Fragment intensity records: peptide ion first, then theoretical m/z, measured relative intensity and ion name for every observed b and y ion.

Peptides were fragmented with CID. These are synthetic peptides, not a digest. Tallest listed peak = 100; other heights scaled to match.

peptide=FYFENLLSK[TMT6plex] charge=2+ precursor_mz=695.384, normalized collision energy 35
311.139 , 7 <b2>
376.276 , 29 <y1>
463.308 , 100 <y2>
466.784 , 1 <y6++>
540.319 , 6 <y7++>
576.392 , 61 <y3>
587.250 , 4 <b4>
689.476 , 10 <y4>
803.519 , 8 <y5>
814.377 , 22 <b6>
927.461 , 25 <b7>
932.561 , 8 <y6>
1014.493 , 13 <b8>
1079.630 , 8 <y7>

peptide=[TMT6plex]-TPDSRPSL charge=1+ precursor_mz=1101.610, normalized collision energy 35
316.187 , 1 <y3>
331.218 , 2 <b1>
428.271 , 2 <b2>
472.288 , 2 <y4>
543.298 , 10 <b3>
559.320 , 100 <y5>
630.330 , 2 <b4>
674.347 , 2 <y6>
771.400 , 6 <y7>
786.431 , 28 <b5>
970.516 , 5 <b7>

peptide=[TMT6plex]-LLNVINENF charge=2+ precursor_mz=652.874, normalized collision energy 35
280.129 , 15 <y2>
343.254 , 4 <b1>
409.172 , 6 <y3>
456.338 , 9 <b2>
523.215 , 26 <y4>
570.381 , 76 <b3>
636.299 , 24 <y5>
669.450 , 41 <b4>
735.367 , 4 <y6>
782.534 , 100 <b5>
849.410 , 3 <y7>
896.577 , 31 <b6>
962.494 , 1 <y8>
1025.619 , 32 <b7>
1139.662 , 3 <b8>

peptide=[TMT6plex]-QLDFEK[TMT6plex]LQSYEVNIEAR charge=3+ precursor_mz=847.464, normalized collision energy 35
246.156 , 11 <y2>
358.229 , 23 <b1>
375.199 , 3 <y3>
471.313 , 13 <b2>
488.283 , 7 <y4>
586.340 , 100 <b3>
602.326 , 11 <y5>
604.799 , 1 <y10++>
610.358 , 41 <b6++>
666.900 , 47 <b7++>
701.394 , 30 <y6>
730.929 , 86 <b8++>
733.408 , 9 <b4>
774.445 , 37 <b9++>
830.437 , 16 <y7>
839.970 , 14 <y12++>
855.977 , 14 <b10++>
862.451 , 24 <b5>
904.491 , 10 <y13++>
920.498 , 49 <b11++>
970.032 , 31 <b12++>
978.025 , 94 <y14++>
993.500 , 19 <y8>
1027.054 , 44 <b13++>
1035.539 , 17 <y15++>
1080.532 , 34 <y9>
1083.596 , 20 <b14++>
1092.081 , 27 <y16++>
1148.117 , 79 <b15++>
1183.636 , 49 <b16++>
1208.591 , 21 <y10>
1219.709 , 3 <b6>
1321.675 , 11 <y11>
1332.793 , 4 <b7>
1460.851 , 1 <b8>
1710.947 , 6 <b10>
1939.058 , 1 <b12>

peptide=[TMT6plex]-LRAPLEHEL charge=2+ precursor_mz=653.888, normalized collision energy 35
343.254 , 4 <b1>
390.768 , 5 <b5++>
398.203 , 16 <y3>
455.290 , 42 <b6++>
482.764 , 2 <y8++>
499.355 , 9 <b2>
523.819 , 85 <b7++>
527.246 , 3 <y4>
570.393 , 8 <b3>
588.340 , 100 <b8++>
667.445 , 1 <b4>
737.383 , 8 <y6>
780.529 , 13 <b5>
808.420 , 5 <y7>
909.572 , 48 <b6>
964.521 , 4 <y8>
1046.631 , 7 <b7>

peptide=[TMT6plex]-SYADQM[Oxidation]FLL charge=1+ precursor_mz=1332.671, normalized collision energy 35
480.266 , 7 <b2>
551.303 , 8 <b3>
666.330 , 75 <b4>
667.348 , 4 <y5>
794.388 , 23 <b5>
941.424 , 23 <b6>
1016.476 , 4 <y8>
1088.492 , 41 <b7>
1201.576 , 100 <b8>